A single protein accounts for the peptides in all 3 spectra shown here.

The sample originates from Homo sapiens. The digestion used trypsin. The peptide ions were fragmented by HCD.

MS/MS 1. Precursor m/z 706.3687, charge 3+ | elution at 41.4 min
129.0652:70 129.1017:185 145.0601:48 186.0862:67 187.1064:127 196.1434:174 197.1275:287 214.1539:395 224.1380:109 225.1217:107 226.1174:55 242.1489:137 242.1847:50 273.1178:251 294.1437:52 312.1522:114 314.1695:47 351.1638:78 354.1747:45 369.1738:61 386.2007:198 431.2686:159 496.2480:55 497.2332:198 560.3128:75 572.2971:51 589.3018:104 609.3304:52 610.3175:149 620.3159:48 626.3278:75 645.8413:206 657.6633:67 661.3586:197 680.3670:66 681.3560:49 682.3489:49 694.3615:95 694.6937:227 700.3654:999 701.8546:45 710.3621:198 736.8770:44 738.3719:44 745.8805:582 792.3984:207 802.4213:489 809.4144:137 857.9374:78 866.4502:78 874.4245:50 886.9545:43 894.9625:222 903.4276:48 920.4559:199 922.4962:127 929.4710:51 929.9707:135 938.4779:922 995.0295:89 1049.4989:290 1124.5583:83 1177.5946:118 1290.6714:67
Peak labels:
431.2686 → y3
560.3128 → y4
661.3586 → y5
792.3984 → y6
920.4559 → y7
1049.4989 → y8
1177.5946 → y9
589.3018 → y9++
1290.6714 → y10
645.8413 → y10++
710.3621 → y11++
745.8805 → y12++
802.4213 → y13++
866.4502 → y14++
894.9625 → y15++
938.4779 → y16++
242.1489 → b2
386.2007 → b4
129.1017 → y1-H2O
903.4276 → y7-NH3
701.8546 → y11-NH3++
736.8770 → y12-H2O++
857.9374 → y14-NH3++
929.4710 → y16-H2O++
929.9707 → y16-NH3++
224.1380 → b2-H2O
225.1217 → b2-NH3
312.1522 → b3-NH3
369.1738 → b4-NH3
496.2480 → b5-H2O
497.2332 → b5-NH3
609.3304 → b6-H2O
610.3175 → b6-NH3
680.3670 → b7-H2O
681.3560 → b7-NH3
809.4144 → b8-H2O
922.4962 → b9-H2O
214.1539 → a2
700.3654 → p-H2O+++
145.0601 → internal SG
186.0862 → internal GQ
242.1847 → internal LK
273.1178 → internal SGQ
314.1695 → internal LAE
Proposed peptide: QLSGQLAELKEQMTEQRK [very strong]

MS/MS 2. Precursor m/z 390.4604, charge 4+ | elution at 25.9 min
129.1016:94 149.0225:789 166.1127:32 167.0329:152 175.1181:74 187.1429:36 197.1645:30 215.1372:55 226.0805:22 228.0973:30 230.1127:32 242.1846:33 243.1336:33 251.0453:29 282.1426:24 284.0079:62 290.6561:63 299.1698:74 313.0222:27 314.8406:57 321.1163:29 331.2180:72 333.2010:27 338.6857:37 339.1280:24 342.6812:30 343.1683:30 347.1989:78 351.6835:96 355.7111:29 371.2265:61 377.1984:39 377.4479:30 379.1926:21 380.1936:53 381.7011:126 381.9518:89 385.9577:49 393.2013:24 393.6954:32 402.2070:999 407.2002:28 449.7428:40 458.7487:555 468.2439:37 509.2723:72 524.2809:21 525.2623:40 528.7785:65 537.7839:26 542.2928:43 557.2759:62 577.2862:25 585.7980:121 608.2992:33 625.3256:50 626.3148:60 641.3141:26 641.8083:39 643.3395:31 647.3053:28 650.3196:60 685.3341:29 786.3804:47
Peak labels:
175.1181 → y1
331.2180 → y2
166.1127 → y2++
351.6835 → y5++
402.2070 → y6++
458.7487 → y7++
509.2723 → y8++
537.7839 → y9++
242.1846 → b2
371.2265 → b3
542.2928 → b5
643.3395 → b6
557.2759 → y4-NH3
685.3341 → y5-NH3
342.6812 → y5-H2O++
343.1683 → y5-NH3++
786.3804 → y6-NH3
393.2013 → y6-H2O++
393.6954 → y6-NH3++
449.7428 → y7-H2O++
528.7785 → y9-H2O++
585.7980 → y10-H2O++
650.3196 → y11-H2O++
468.2439 → b4-NH3
524.2809 → b5-H2O
525.2623 → b5-NH3
625.3256 → b6-H2O
626.3148 → b6-NH3
385.9577 → p-H2O++++
187.1429 → internal TI-CO
215.1372 → internal TI
230.1127 → internal TQ
243.1336 → internal LE
Proposed peptide: KLENGTITQNERR [very strong]

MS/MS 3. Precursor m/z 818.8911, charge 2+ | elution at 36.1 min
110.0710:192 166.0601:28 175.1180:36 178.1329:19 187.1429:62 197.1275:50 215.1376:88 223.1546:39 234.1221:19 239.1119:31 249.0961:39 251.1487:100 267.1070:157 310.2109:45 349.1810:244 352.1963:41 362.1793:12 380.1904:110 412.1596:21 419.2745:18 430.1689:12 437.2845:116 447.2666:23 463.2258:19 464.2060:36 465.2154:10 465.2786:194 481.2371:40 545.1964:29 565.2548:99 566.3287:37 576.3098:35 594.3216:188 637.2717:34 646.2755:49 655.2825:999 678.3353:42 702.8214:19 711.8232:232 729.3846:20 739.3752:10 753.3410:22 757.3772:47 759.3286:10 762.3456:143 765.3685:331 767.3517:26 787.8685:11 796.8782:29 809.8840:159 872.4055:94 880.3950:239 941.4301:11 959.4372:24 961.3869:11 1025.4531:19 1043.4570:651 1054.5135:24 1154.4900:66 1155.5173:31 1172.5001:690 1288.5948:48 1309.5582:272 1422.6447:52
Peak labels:
175.1180 → y1
349.1810 → y3
464.2060 → y4
565.2548 → y5
678.3353 → y6
765.3685 → y7
880.3950 → y8
1043.4570 → y9
1172.5001 → y10
1309.5582 → y11
655.2825 → y11++
1422.6447 → y12
711.8232 → y12++
762.3456 → y13++
215.1376 → b2
465.2786 → b4
594.3216 → b5
757.3772 → b6
872.4055 → b7
959.4372 → b8
1288.5948 → b11
1025.4531 → y9-H2O
1154.4900 → y10-H2O
646.2755 → y11-H2O++
702.8214 → y12-H2O++
753.3410 → y13-H2O++
197.1275 → b2-H2O
310.2109 → b3-H2O
447.2666 → b4-H2O
576.3098 → b5-H2O
739.3752 → b6-H2O
941.4301 → b8-H2O
1054.5135 → b9-H2O
187.1429 → a2
437.2845 → a4
566.3287 → a5
729.3846 → a6
809.8840 → p-H2O++
223.1546 → internal IH-CO
239.1119 → internal HE-CO
249.0961 → internal HE-H2O
251.1487 → internal IH
267.1070 → internal HE
352.1963 → internal TIH
362.1793 → internal IHE-H2O
380.1904 → internal IHE
412.1596 → internal HEY-H2O
430.1689 → internal HEY
481.2371 → internal TIHE
545.1964 → internal HEYD
110.0710 → imm H
Proposed peptide: ITIHEYDSITDSSR [very strong]

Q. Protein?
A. Inositol 1,4,5-trisphosphate-gated calcium channel ITPR2 (ITPR2, Q14571).